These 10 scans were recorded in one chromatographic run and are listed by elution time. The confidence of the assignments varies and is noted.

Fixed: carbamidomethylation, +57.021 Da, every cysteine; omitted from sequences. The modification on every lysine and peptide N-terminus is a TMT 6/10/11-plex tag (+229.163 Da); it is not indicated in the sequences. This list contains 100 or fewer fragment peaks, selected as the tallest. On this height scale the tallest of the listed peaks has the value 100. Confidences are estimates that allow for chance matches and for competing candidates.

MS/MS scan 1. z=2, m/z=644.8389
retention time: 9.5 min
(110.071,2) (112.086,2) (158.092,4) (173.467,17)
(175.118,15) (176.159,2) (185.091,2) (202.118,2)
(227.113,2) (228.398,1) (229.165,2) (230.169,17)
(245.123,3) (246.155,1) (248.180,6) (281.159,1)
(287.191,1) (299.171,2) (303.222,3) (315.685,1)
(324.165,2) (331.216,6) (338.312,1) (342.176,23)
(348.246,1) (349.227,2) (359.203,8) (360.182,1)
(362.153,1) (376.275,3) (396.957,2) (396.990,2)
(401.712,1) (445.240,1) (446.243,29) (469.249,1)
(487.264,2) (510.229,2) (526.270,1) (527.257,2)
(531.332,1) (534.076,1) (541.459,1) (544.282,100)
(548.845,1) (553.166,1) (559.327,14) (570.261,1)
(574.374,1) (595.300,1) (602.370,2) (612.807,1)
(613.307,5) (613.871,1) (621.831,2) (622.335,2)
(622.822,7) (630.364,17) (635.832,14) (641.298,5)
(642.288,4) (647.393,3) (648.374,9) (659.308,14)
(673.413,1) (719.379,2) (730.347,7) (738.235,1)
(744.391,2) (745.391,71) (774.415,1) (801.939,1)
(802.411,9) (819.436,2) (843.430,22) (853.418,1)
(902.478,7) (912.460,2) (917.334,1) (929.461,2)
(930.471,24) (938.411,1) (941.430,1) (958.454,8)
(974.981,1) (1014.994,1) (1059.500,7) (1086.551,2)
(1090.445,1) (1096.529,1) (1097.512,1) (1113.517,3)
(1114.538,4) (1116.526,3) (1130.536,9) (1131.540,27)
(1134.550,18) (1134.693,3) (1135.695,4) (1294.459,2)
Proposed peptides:
1) TDLAN[+0.9840]GQPSR (confidence 99%)
Calculated monoisotopic mass: 1287.6622 Da; Share of listed intensity explained: 69%; Bonds covered: 8 of 9; Species: Chaetomium thermophilum
What each peak is: immonium R-NH3 at 112.086, y1-NH3 at 158.092, y1 at 175.118, PS internal at 185.091, intact tag at 230.169, y2-NH3 at 245.123, a1 at 303.222, b1 at 331.216, y3-NH3 at 342.176, y3 at 359.203, b2 at 446.243, y4-H2O at 469.249, y4 at 487.264, y5-H2O at 526.270, y5-NH3 at 527.257, a3 at 531.332, y5 at 544.282, b3 at 559.327, a4 at 602.370, b4 at 630.364, parent-H2O++ at 635.832, y6-H2O at 641.298, y6-NH3 at 642.288, y6 at 659.308, y7 at 730.347, b5 at 745.391, a6 at 774.415, b6 at 802.411, y8 at 843.430, a7 at 902.478, b7-H2O at 912.460, b7 at 930.471, y9-NH3 at 941.430, y9 at 958.454

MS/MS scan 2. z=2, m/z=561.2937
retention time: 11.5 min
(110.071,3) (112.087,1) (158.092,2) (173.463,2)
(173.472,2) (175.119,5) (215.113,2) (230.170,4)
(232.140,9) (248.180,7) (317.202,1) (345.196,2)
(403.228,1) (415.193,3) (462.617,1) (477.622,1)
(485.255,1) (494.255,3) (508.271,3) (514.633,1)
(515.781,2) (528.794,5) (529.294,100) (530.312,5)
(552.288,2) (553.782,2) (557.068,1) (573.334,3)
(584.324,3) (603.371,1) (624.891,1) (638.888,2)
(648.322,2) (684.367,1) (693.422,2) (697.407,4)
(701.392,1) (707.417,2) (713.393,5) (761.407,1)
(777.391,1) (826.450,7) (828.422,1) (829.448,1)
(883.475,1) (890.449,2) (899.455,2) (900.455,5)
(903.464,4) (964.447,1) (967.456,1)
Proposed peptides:
1) DGM[+15.9949]VLEGR (confidence 90%)
Calculated monoisotopic mass: 1120.5749 Da; Share of listed intensity explained: 69%; Bonds covered: 6 of 7; Species: Chaetomium thermophilum
What each peak is: immonium R-NH3 at 112.087, y1-NH3 at 158.092, y1 at 175.119, y2-NH3 at 215.113, intact tag at 230.170, y2 at 232.140, a1 at 317.202, b1 at 345.196, b3-CH4SO at 485.255, parent-CH4SO++ at 529.294, parent-H2O++ at 552.288, y5 at 573.334, b4-CH4SO at 584.324, b4 at 648.322, b5-CH4SO at 697.407, y7-CH4SO at 713.393, b5 at 761.407, y7 at 777.391, b6-CH4SO at 826.450, b7-CH4SO at 883.475, b6 at 890.449

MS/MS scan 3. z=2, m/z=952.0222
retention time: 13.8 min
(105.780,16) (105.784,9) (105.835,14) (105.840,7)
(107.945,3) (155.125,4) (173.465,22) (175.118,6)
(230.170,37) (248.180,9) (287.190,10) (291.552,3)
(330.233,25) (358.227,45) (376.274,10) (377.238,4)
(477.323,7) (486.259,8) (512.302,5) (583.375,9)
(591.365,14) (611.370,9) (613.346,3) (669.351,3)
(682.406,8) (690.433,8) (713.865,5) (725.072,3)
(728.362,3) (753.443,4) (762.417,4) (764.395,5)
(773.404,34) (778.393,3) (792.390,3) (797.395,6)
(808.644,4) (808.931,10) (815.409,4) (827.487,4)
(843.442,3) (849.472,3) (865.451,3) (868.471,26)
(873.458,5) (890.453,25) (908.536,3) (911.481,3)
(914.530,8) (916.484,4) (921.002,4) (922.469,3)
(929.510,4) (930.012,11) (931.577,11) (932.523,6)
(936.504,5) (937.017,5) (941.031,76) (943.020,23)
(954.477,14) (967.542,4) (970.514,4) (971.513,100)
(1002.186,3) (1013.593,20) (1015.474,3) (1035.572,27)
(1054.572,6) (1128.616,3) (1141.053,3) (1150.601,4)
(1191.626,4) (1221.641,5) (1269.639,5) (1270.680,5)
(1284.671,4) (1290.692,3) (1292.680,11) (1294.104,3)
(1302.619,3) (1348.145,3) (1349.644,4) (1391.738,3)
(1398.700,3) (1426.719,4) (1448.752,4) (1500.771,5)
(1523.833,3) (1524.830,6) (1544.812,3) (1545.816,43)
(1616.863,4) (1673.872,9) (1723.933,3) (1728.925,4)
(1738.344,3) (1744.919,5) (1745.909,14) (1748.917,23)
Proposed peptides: unidentified

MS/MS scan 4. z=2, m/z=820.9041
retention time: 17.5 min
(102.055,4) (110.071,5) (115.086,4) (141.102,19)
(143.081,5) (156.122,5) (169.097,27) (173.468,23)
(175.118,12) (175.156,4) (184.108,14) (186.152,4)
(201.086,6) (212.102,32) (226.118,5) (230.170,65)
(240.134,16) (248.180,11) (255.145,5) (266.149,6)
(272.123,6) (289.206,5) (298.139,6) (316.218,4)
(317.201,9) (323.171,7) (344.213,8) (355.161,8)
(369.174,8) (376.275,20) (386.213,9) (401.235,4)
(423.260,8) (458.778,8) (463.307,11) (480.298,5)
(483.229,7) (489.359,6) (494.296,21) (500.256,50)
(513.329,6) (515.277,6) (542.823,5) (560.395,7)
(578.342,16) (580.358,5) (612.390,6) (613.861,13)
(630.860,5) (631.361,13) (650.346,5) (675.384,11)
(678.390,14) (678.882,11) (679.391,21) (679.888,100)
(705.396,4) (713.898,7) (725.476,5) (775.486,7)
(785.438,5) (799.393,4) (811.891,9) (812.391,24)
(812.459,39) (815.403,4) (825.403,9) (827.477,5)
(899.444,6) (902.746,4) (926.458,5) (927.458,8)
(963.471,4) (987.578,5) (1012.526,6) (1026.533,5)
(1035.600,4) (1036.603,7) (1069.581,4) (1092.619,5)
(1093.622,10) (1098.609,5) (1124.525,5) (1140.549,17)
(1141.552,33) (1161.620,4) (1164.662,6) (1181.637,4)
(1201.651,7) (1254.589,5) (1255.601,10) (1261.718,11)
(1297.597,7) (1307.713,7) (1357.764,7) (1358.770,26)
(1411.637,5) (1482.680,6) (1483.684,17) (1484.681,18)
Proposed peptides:
1) NGNYFTVDNPNR via the M+1 peak (confidence 85%)
Calculated monoisotopic mass: 1638.7953 Da; Share of listed intensity explained: 26%; Bonds covered: 8 of 11; Species: Chaetomium thermophilum
What each peak is: y1 at 175.118, intact tag at 230.170, a1 at 316.218, b1 at 344.213, y3 at 386.213, b2 at 401.235, y4-NH3 at 483.229, y4 at 500.256, b3 at 515.277, parent-NH3++ at 811.891, parent-NH3++ 13C at 812.391, y7 at 815.403, b5 at 825.403, b6 at 926.458, b6 13C at 927.458, b8 at 1140.549, b8 13C at 1141.552, b9 at 1254.589, b9 13C at 1255.601

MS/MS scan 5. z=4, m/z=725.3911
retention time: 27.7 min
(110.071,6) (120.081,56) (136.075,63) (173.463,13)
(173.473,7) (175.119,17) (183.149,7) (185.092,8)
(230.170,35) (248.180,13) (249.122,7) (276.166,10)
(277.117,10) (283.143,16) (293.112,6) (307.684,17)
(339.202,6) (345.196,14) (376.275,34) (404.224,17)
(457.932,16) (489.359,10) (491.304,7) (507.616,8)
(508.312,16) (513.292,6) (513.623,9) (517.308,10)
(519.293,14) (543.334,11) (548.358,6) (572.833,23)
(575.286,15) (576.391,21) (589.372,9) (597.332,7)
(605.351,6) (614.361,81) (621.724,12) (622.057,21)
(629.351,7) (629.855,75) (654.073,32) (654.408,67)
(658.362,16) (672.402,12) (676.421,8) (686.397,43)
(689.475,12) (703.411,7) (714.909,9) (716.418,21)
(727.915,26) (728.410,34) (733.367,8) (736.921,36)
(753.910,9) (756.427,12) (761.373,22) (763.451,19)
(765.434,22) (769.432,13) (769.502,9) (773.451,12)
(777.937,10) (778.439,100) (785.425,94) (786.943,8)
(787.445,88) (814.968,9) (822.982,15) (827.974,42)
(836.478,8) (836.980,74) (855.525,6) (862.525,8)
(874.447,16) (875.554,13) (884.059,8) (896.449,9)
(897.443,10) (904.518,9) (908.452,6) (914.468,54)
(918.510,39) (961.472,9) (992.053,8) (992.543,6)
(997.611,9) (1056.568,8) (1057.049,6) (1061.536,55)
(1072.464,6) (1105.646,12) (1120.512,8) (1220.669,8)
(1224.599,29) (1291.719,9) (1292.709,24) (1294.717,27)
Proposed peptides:
1) ELADKENLTTVYFEGNPLQTR via the M+2 peak (confidence 99%)
Calculated monoisotopic mass: 2895.5384 Da; Share of listed intensity explained: 60%; Bonds covered: 18 of 20; Species: Chaetomium thermophilum
What each peak is: immonium F at 120.081, immonium Y at 136.075, y1 at 175.119, intact tag at 230.170, FE-CO internal at 249.122, y2 at 276.166, FE internal at 277.117, y5++ at 307.684, PLQ internal at 339.202, y3 at 404.224, b5++ at 508.312, y4 at 517.308, b3 at 543.334, b6++ at 572.833, y5-NH3 at 597.332, y5 at 614.361, b7++ at 629.855, b4 at 658.362, b8++ at 686.397, b9-H2O++ at 727.915, y6 at 728.410, b9++ at 736.921, b10-H2O++ at 778.439, y7 at 785.425, b10++ at 787.445, b11-H2O++ at 827.974, b11++ at 836.980, y8-H2O at 896.449, y8-NH3 at 897.443, y8 at 914.468, b12++ at 918.510, b13++ at 992.053, b5-H2O at 997.611, b14++ at 1056.568, y9 at 1061.536, y10 at 1224.599

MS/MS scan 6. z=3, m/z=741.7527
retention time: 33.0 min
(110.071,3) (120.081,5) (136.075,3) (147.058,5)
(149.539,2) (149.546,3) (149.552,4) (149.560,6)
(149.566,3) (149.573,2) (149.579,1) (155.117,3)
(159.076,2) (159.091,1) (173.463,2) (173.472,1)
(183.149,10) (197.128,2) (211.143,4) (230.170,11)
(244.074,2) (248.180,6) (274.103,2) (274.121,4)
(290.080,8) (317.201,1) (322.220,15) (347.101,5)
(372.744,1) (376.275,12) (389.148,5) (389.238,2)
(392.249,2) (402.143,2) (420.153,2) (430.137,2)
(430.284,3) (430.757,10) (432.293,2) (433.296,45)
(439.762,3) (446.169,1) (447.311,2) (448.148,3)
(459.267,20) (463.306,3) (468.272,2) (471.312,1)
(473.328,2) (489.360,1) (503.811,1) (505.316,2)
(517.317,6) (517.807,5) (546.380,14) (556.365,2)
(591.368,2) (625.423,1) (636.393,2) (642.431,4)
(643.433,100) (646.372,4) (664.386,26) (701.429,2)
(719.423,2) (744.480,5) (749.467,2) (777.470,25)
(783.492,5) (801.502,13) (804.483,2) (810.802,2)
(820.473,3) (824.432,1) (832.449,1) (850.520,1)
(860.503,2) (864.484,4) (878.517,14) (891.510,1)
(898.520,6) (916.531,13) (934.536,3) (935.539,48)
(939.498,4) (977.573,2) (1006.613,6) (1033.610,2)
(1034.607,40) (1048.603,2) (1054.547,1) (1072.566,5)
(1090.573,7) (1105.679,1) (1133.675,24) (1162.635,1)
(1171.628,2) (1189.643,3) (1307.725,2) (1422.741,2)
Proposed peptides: no peptide assigned

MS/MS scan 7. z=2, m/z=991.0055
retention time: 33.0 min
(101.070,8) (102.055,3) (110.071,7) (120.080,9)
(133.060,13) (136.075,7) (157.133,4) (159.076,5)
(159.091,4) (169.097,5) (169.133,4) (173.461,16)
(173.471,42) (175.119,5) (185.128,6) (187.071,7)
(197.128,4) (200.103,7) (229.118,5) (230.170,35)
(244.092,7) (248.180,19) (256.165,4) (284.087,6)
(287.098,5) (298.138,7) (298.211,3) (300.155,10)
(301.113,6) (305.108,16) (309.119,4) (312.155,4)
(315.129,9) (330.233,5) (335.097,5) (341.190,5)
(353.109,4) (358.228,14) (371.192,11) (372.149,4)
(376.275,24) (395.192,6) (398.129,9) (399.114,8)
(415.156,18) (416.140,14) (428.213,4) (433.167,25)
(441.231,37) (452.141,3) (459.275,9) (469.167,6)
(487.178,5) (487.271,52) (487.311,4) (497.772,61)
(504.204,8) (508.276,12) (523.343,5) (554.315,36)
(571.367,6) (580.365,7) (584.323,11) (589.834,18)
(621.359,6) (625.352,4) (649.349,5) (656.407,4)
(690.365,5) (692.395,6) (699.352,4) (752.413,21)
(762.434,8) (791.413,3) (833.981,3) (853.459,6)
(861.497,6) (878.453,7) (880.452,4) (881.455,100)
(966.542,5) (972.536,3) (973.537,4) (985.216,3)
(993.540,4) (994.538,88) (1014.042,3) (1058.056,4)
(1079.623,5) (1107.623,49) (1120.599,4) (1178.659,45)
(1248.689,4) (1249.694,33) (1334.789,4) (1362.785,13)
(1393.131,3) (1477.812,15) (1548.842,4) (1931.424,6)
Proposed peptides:
1) QEPPAELLAALDAQN[+0.9840]GN (confidence 80%)
2) QEPPAELLAALDAQNGN[+0.9840] (confidence 10%)
Species: Chaetomium thermophilum
What each peak is, taking the likeliest candidate: immonium Q at 101.070, immonium E at 102.055, y1 at 133.060, LA-CO internal at 157.133, DA-CO internal at 159.076, PA internal at 169.097, LA internal at 185.128, DA internal at 187.071, AQ internal at 200.103, LD internal at 229.118, intact tag at 230.170, QN[+0.9840] internal at 244.092, LAA internal at 256.165, y3-H2O at 287.098, PAE internal at 298.138, LLA internal at 298.211, ALD internal at 300.155, QN[+0.9840]G internal at 301.113, y3 at 305.108, DAQ internal at 315.129, a1 at 330.233, b1 at 358.228, AALD internal at 371.192, AQN[+0.9840]G internal at 372.149, EPPA internal at 395.192, y4-H2O at 415.156, y4-NH3 at 416.140, LDAQ internal at 428.213, y4 at 433.167, a2 at 459.275, y5-NH3 at 487.178, b2 at 487.271, y5 at 504.204, PPAEL internal at 508.276, b3 at 584.323, PPAELL internal at 621.359, b5 at 752.413, a6 at 853.459, b6 at 881.455, a7 at 966.542, b7 at 994.538, a8 at 1079.623, b8 at 1107.623, b9 at 1178.659, b10 at 1249.694, a11 at 1334.789, b11 at 1362.785, b12 at 1477.812, b13 at 1548.842

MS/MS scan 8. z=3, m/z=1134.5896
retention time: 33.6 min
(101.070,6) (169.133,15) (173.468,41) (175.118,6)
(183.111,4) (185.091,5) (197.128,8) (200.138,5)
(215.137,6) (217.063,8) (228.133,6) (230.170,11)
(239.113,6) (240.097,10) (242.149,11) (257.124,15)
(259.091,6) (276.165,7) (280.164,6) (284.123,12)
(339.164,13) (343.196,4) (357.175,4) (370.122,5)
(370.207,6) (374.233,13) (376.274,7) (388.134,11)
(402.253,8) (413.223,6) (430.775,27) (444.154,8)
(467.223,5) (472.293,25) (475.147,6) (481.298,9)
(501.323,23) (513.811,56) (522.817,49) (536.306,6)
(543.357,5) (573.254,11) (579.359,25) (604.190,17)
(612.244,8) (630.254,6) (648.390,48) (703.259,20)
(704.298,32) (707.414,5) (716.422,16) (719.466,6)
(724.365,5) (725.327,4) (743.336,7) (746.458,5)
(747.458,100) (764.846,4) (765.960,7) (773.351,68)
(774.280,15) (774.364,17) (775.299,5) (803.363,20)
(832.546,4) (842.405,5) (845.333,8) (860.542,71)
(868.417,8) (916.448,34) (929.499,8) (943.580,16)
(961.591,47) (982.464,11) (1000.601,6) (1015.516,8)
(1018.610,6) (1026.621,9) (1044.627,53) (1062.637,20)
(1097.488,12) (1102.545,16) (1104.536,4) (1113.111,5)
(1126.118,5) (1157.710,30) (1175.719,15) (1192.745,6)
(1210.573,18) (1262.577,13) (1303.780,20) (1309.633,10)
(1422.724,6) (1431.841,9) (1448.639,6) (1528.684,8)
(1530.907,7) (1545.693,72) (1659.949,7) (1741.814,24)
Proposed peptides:
1) TAVFVLTTLQQVEPVPGECSVLVMCHTR via the M+1 peak (confidence 99%)
Calculated monoisotopic mass: 3399.7556 Da; Share of listed intensity explained: 61%; Bonds covered: 24 of 27; Species: Chaetomium thermophilum
What each peak is: immonium Q at 101.070, PV-CO internal at 169.133, y1 at 175.118, PV internal at 197.128, QV-CO internal at 200.138, LT internal at 215.137, QV internal at 228.133, intact tag at 230.170, HT internal at 239.113, LQ internal at 242.149, QQ internal at 257.124, y2 at 276.165, PGE internal at 284.123, QVE-H2O internal at 339.164, TLQ internal at 343.196, QVE internal at 357.175, LQQ internal at 370.207, b2 at 402.253, y3 at 413.223, PGEC internal at 444.154, b3 at 501.323, y4 at 573.254, PGECSV internal at 630.254, b4 at 648.390, y5 at 704.298, a5 at 719.466, b5 at 747.458, y13++ at 773.351, y6 at 803.363, a6 at 832.546, b6 at 860.542, y7 at 916.448, b7-H2O at 943.580, b7 at 961.591, y8 at 1015.516, b8-H2O at 1044.627, b8 at 1062.637, y9 at 1102.545, b9-H2O at 1157.710, b9 at 1175.719, y10 at 1262.577, b10 at 1303.780, b11 at 1431.841, y12 at 1448.639, b12 at 1530.907, y13 at 1545.693, b13 at 1659.949, y15 at 1741.814

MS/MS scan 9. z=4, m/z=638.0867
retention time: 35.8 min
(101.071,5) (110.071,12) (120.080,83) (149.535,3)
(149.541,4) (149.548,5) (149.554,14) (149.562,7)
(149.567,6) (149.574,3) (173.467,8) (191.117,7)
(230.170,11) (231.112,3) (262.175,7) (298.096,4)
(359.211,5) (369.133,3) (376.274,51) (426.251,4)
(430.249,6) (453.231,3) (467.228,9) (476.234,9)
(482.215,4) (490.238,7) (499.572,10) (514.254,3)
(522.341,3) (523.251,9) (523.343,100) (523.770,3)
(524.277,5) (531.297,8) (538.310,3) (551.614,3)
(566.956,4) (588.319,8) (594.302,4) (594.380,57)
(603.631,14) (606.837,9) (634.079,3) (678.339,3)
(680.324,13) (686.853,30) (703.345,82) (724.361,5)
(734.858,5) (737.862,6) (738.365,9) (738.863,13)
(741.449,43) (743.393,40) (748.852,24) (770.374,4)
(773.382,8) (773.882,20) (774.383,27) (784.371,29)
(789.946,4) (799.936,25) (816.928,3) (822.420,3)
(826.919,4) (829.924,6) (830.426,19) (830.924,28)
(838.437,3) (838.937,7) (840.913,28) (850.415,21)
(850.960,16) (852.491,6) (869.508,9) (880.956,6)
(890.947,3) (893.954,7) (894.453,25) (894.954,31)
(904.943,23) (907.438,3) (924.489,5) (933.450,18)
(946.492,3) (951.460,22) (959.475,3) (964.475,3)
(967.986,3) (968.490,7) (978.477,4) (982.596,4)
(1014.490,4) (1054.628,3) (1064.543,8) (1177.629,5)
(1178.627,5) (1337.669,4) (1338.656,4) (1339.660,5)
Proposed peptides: no peptide assigned

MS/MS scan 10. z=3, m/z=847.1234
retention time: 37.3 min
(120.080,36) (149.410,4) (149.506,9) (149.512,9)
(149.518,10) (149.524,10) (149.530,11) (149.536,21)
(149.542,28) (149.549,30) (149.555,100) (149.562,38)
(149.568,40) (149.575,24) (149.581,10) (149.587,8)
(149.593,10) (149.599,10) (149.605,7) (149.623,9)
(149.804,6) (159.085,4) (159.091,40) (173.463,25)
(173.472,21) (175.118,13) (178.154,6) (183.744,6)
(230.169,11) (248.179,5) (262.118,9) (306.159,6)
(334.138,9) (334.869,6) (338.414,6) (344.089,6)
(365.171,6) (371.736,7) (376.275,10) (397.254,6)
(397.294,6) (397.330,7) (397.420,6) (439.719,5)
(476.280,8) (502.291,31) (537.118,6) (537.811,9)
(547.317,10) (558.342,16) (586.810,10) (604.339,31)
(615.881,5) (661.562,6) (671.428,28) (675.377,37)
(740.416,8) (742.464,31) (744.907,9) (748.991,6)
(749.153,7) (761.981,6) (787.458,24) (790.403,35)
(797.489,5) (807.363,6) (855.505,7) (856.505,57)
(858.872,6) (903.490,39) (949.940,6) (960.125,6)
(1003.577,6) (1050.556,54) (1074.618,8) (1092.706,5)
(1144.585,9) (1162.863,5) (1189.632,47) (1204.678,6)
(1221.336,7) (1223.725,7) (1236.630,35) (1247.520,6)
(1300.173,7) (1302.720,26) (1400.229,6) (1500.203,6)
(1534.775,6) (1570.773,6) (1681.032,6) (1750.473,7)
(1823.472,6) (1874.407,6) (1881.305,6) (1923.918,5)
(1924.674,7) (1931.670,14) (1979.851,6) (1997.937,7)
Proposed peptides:
1) QVTLANFADLWFLDAGATTVR via the M+1 peak (confidence 99%)
Calculated monoisotopic mass: 2537.3481 Da; Share of listed intensity explained: 40%; Bonds covered: 16 of 20; Species: Chaetomium thermophilum
What each peak is: immonium F at 120.080, immonium W at 159.091, y1 at 175.118, intact tag at 230.169, FAD internal at 334.138, y4 at 476.280, y5 at 547.317, b3 at 558.342, y6 at 604.339, b4 at 671.428, y7 at 675.377, b5 at 742.464, y8 at 790.403, b6 at 856.505, y9 at 903.490, b7 at 1003.577, y10 at 1050.556, b8 at 1074.618, b9 at 1189.632, y11 at 1236.630, b10 at 1302.720

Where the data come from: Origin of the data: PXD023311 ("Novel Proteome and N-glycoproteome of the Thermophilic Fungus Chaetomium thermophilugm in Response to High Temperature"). Sample from Thermochaetoides thermophila. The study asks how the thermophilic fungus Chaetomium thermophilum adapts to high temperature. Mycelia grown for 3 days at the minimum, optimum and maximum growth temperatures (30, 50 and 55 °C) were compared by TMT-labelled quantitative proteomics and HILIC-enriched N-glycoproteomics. Mycelium ground in liquid nitrogen, phenol extraction, trypsin digestion, TMT-10plex labelling, high-pH reversed-phase fractionation; HILIC glycopeptide enrichment with PNGase F deglycosylation; nanoLC-MS/MS data-dependent acquisition on Orbitrap. Sample details: strain: CGMCC 3.17990; material: mycelium; medium: CCM medium; time: 3 days growth; temperature: 30, 50 and 55 °C mixed in one TMT set; fraction: 3. The digestion used trypsin. The mass spectrometer used was Q Exactive Plus, with HCD as the fragmentation method.